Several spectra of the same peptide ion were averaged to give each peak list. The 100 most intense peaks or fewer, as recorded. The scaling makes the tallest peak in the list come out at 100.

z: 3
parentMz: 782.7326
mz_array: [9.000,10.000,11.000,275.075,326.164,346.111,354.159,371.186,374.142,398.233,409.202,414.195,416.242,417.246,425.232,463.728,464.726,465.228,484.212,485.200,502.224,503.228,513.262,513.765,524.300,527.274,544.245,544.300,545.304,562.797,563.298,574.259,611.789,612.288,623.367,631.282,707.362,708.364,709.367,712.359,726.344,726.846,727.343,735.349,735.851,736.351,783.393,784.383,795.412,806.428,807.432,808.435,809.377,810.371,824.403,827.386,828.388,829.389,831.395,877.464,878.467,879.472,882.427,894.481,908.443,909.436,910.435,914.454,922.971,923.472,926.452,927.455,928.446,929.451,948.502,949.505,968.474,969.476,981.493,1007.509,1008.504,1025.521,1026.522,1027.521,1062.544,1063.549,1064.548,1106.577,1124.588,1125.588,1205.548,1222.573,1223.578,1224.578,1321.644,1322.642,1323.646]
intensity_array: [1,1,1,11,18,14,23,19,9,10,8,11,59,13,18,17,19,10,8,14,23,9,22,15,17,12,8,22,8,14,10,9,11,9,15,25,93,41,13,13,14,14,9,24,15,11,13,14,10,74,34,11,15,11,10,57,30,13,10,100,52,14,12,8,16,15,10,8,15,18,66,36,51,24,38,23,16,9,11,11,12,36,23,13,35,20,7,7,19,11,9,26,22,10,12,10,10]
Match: QLEMPIDVVVC(cam)NAAVYQPTAK
Estimated probability: 99%
PTMs: carbamidomethylation on C11
Theoretical neutral mass: 2345.1759 Da
Explained intensity: 77%
Stretches of unproven order: Q1-E3, P5-I6, P18-K21
What each peak is:
275.075 → int C(cam)N
326.164 → int PID
346.111 → int C(cam)NA
354.159 → b3-NH3
371.186 → b3
374.142 → int VC(cam)N
398.233 → y4-H2O
416.242 → y4
417.246 → y4 isotope
425.232 → int PIDV
484.212 → b4-H2O
485.200 → b4-NH3
502.224 → b4
503.228 → b4 isotope
524.300 → int PIDVV
527.274 → y5-NH3
544.300 → y5
545.304 → y5 isotope
611.789 → y11 2+
612.288 → y11 2+ isotope
623.367 → int PIDVVV
707.362 → y6
708.364 → y6 isotope
709.367 → y6 2nd isotope
712.359 → b6
806.428 → y7
807.432 → y7 isotope
808.435 → y7 2nd isotope
809.377 → b7-H2O
810.371 → b7-H2O isotope
827.386 → b7
828.388 → b7 isotope
829.389 → b7 2nd isotope
877.464 → y8
878.467 → y8 isotope
879.472 → y8 2nd isotope
908.443 → b8-H2O
909.436 → b8-H2O isotope
910.435 → b8-H2O 2nd isotope
914.454 → y17-NH3 2+
922.971 → y17 2+
923.472 → y17 2+ isotope
926.452 → b8
927.455 → b8 isotope
948.502 → y9
949.505 → y9 isotope
1007.509 → b9-H2O
1008.504 → b9-H2O isotope
1025.521 → b9
1026.522 → b9 isotope
1027.521 → b9 2nd isotope
1062.544 → y10
1063.549 → y10 isotope
1064.548 → y10 2nd isotope
1106.577 → b10-H2O
1124.588 → b10
1125.588 → b10 isotope
1205.548 → y11-NH3
1222.573 → y11
1223.578 → y11 isotope
1224.578 → y11 2nd isotope
1321.644 → y12
1322.642 → y12 isotope
1323.646 → y12 2nd isotope

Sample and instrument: The sample was taken from Zea mays. Precursors were fragmented using CID.